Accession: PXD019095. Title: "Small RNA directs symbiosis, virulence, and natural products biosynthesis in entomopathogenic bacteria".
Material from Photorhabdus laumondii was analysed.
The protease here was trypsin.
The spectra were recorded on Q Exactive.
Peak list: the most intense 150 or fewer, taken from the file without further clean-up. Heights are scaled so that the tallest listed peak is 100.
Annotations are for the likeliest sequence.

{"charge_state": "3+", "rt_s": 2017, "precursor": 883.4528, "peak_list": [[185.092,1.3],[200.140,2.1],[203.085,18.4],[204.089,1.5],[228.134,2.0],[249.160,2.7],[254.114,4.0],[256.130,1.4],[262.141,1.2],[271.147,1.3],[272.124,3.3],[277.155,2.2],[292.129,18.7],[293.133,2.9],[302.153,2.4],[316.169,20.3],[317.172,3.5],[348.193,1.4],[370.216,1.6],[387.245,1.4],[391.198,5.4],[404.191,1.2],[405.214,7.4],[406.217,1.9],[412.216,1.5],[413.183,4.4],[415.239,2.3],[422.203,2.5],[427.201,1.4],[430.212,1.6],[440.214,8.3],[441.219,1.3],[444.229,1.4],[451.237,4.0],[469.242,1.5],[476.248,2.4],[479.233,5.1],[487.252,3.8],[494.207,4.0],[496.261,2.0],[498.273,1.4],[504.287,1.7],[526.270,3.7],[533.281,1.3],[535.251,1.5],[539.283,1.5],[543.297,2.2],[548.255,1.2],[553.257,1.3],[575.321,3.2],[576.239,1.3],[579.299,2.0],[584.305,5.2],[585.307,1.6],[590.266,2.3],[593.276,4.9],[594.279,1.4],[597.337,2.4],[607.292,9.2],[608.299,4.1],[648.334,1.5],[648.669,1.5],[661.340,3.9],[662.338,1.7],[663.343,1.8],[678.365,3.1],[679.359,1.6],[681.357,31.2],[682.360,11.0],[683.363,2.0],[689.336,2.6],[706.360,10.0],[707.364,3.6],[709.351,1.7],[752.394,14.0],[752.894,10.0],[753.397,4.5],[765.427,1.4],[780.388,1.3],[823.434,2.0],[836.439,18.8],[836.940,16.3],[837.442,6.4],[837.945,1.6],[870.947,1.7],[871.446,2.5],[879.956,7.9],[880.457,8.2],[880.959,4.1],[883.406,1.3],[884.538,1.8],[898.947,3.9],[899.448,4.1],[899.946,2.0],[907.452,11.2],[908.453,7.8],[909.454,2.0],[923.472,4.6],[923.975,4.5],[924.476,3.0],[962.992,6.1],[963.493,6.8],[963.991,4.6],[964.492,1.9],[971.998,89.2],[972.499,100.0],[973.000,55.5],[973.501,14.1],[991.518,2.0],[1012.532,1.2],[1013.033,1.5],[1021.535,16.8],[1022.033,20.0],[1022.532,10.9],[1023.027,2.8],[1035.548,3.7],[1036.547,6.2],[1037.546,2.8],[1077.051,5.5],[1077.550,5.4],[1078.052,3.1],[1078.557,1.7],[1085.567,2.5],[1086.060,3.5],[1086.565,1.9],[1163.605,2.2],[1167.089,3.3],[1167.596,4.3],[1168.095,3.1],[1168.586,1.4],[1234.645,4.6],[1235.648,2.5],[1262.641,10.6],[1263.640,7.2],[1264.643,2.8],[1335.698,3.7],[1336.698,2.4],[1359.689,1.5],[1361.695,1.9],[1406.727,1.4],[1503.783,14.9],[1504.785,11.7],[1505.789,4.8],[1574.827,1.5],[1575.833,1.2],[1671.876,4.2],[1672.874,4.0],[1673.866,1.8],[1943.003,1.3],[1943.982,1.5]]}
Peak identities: PS internal at 185.092, QV-CO internal at 200.140, b2 at 203.085, b2 13C at 204.089, QV internal at 228.134, IY-CO internal at 249.160, PSS-H2O internal at 254.114, SPA internal at 256.130, y2 at 262.141, PSS internal at 272.124, IY internal at 277.155, YQ internal at 292.129, YQ internal 13C at 293.133, b3 at 316.169, b3 13C at 317.172, AIY internal at 348.193, YQV internal at 391.198, IYQ internal at 405.214, IYQ internal 13C at 406.217, QVPS internal at 412.216, PSSPA internal at 440.214, PSSPA internal 13C at 441.219, a4 at 451.237, y4-H2O at 469.242, AIYQ internal at 476.248, b4 at 479.233, y4 at 487.252, IYQV internal at 504.287, PPPQD internal at 535.251, a5 at 579.299, y5 at 584.305, y5 13C at 585.307, b5-NH3 at 590.266, PATAQK internal at 597.337, b5 at 607.292, b5 13C at 608.299, y6-H2O at 663.343, a6 at 678.365, a6 13C at 679.359, y6 at 681.357, y6 13C at 682.360, y6 13C2 at 683.363, b6-NH3 at 689.336, b6 at 706.360, b6 13C at 707.364, y14++ at 752.394, y14++ 13C at 752.894, y14++ 13C2 at 753.397, y16++ at 836.439, y16++ 13C at 836.940, y16++ 13C2 at 837.442, y16++ 13C3 at 837.945, y17-H2O++ at 870.947, b17++ at 871.446, y17++ at 879.956, y17++ 13C at 880.457, y17++ 13C2 at 880.959, y8 at 907.452, y8 13C at 908.453, y8 13C2 at 909.454, y18++ at 923.472, y18++ 13C at 923.975, y18++ 13C2 at 924.476, y19-H2O++ at 962.992, y19-H2O++ 13C at 963.493, y19-H2O++ 13C2 at 963.991, y19-H2O++ 13C3 at 964.492, y19++ at 971.998, y19++ 13C at 972.499, y19++ 13C2 at 973.000, y19++ 13C3 at 973.501, y20-H2O++ at 1012.532, y20-H2O++ 13C at 1013.033, y20++ at 1021.535, y20++ 13C at 1022.033, y20++ 13C2 at 1022.532, y20++ 13C3 at 1023.027, y9 at 1035.548, y21-NH3++ at 1077.051, y21-NH3++ 13C at 1077.550, y21-NH3++ 13C2 at 1078.052, y21-NH3++ 13C3 at 1078.557, y21++ at 1085.567, y21++ 13C at 1086.060, y21++ 13C2 at 1086.565, y10 at 1163.605, y22++ at 1167.089, y22++ 13C at 1167.596, y22++ 13C2 at 1168.095, y22++ 13C3 at 1168.586, y11 at 1234.645, y11 13C at 1235.648, y12 at 1335.698, y12 13C at 1336.698, y13 at 1406.727, y14 at 1503.783, y14 13C at 1504.785, y14 13C2 at 1505.789, y15 at 1574.827, y15 13C at 1575.833, y16 at 1671.876, y16 13C at 1672.874, y16 13C2 at 1673.866, y19 at 1943.003, y19 13C at 1943.982
Best match: MAIYQVPSSPAPATAQKPEPPPQDK
Conf.: 99%
Mods: none
Calculated monoisotopic mass: 2647.3316 Da
Mass error: +1.9 ppm
Matched intensity: 87%
Source protein: Killer protein of pyocin s3 (GPY51_13220, A0A6L9JLV3)
Position in protein: 159-183
Observed mass: 2647.337 Da
Residues whose order the peaks leave open: M1-A2, P18-E19, P22-Q23, D24-K25